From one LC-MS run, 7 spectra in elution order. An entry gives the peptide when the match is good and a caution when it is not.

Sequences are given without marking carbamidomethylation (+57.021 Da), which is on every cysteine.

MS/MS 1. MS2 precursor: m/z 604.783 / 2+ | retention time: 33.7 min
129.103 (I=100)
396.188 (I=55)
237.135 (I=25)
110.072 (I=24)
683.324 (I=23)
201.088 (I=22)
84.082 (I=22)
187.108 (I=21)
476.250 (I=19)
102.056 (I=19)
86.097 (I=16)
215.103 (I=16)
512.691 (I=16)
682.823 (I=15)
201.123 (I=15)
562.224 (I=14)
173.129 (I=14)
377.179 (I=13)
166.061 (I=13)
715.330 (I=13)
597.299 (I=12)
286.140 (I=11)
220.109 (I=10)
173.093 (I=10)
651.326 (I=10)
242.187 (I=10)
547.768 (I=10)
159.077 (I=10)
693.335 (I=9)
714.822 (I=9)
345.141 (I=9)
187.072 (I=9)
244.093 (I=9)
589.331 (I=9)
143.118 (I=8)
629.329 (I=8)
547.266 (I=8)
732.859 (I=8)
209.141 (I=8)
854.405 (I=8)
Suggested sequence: DVATEGGLSGM(ox)R [0.90]
Assignments: 86.10 is immonium L/I, 102.06 is immonium E, 187.11 is a2, 215.10 is b2, 286.14 is b3, 547.27 is y11^2, 547.77 is y11^2 M+1, 693.34 is y7

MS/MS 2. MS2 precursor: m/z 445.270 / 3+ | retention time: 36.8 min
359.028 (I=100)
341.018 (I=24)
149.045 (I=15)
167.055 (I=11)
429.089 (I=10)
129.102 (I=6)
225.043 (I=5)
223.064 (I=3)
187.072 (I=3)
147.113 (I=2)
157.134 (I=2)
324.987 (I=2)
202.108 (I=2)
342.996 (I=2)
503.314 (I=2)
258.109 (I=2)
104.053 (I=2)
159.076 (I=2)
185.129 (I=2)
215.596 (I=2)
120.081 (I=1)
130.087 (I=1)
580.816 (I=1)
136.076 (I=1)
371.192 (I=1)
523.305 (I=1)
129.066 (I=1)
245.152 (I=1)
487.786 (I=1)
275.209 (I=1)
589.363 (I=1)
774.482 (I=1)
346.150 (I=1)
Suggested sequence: TNLPPKAIGAPVR [0.60]; or none of these [0.40]
Assignments: 503.31 is y10^2

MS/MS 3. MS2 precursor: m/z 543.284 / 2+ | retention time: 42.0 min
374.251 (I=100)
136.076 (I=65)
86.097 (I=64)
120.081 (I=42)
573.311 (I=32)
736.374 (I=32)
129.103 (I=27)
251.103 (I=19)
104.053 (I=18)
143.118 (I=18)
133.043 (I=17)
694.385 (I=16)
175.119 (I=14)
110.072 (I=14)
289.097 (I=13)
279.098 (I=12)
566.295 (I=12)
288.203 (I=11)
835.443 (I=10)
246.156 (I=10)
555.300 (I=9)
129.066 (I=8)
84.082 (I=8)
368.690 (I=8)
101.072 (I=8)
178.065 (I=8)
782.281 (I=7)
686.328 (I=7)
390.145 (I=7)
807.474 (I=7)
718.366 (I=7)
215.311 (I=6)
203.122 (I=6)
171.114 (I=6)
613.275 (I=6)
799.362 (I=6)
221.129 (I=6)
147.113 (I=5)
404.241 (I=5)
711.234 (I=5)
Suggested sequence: DYLKEYVR [0.95]
Assignments: 84.08 is immonium K-NH3, 86.10 is immonium L/I, 136.08 is immonium Y, 175.12 is y1, 251.10 is a2, 279.10 is b2, 404.24 is y6^2, 566.30 is y4, 694.39 is y5, 807.47 is y6

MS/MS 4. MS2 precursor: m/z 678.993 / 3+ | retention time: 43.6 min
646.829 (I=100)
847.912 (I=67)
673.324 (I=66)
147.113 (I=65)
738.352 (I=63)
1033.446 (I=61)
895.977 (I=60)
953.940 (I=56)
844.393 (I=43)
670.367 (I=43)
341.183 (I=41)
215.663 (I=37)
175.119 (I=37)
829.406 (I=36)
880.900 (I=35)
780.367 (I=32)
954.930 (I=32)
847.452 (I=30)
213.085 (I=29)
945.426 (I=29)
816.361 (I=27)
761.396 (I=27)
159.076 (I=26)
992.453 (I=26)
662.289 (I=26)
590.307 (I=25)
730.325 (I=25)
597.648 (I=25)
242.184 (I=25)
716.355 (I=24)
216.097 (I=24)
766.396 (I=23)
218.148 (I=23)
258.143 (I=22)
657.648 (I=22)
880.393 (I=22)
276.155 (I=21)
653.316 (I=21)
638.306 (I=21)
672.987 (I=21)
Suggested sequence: KFEDIDTFMKGM(ox)ESGKR [0.85]; or none of these [0.15]
Assignments: 175.12 is y1, 672.99 is p-H2O^3, 673.32 is p-NH3^3, 730.33 is b12^2, 780.37 is y7, 880.39 is y15^2, 880.90 is y15^2 M+1, 945.43 is y16-NH3^2, 953.94 is y16^2

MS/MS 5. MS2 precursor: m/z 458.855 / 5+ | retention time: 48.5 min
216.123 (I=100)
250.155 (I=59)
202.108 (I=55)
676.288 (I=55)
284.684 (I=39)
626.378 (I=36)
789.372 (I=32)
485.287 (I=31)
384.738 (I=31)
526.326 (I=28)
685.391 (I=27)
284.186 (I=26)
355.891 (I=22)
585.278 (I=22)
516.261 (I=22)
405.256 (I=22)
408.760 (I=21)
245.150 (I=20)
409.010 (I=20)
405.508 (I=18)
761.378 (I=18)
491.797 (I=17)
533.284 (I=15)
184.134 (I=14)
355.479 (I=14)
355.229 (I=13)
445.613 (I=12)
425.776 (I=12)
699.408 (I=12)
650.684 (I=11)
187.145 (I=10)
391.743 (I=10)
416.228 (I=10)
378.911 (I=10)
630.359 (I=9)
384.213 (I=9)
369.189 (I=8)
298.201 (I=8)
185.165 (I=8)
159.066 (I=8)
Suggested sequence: VLQSAFDRLHIDKHIDVQR [0.60]; or none of these [0.40]
Assignments: 185.17 is a2, 384.21 is y6^2, 630.36 is y5, 650.68 is y16^3, 761.38 is b7

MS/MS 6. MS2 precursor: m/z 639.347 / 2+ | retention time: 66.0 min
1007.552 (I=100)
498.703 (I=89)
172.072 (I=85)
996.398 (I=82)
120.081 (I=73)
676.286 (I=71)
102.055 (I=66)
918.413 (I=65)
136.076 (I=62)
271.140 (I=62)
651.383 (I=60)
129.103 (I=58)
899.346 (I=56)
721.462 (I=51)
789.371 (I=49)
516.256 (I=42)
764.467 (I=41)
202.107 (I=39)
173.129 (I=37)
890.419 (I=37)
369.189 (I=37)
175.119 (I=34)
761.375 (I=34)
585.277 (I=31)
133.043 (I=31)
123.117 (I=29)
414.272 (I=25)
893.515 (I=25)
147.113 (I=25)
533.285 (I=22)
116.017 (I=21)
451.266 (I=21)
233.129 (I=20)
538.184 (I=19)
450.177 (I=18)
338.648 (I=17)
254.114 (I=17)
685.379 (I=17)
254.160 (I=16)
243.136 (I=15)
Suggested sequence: NGVNELSIYLR [0.99]
Assignments: 102.06 is immonium E, 136.08 is immonium Y, 172.07 is b2, 175.12 is y1, 254.11 is b3-NH3, 271.14 is b3, 451.27 is y3, 651.38 is y5, 764.47 is y6, 893.52 is y7, 1007.55 is y8

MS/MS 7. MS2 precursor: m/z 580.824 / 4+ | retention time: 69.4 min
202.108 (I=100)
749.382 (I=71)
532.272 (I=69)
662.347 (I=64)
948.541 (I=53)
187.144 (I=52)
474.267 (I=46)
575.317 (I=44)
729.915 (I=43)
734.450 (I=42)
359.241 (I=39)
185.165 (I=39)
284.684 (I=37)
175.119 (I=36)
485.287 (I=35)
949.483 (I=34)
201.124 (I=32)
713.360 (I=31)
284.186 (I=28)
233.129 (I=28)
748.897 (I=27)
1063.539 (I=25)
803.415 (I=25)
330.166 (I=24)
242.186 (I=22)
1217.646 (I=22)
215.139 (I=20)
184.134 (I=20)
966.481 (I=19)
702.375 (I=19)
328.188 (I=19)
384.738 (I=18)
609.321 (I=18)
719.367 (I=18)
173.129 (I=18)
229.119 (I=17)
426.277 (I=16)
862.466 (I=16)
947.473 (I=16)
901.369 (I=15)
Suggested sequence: KLPVDKTTFISIDLSSTDAIR [0.90]
Assignments: 175.12 is y1, 242.19 is b2, 359.24 is y3, 474.27 is y4, 575.32 is y5, 662.35 is y6, 729.92 is b13^2, 749.38 is y7, 862.47 is y8

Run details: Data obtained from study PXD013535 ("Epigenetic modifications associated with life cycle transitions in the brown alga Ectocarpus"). Taxonomy: Ectocarpus siliculosus. Sample conditions: strain: Ec32; material: histones from isolated nuclei; extract: acid-extracted histones, SDS-PAGE gel band, protease digest. The peptides come from proteins digested with trypsin. Instrument = Q Exactive HF-X; fragmentation = HCD.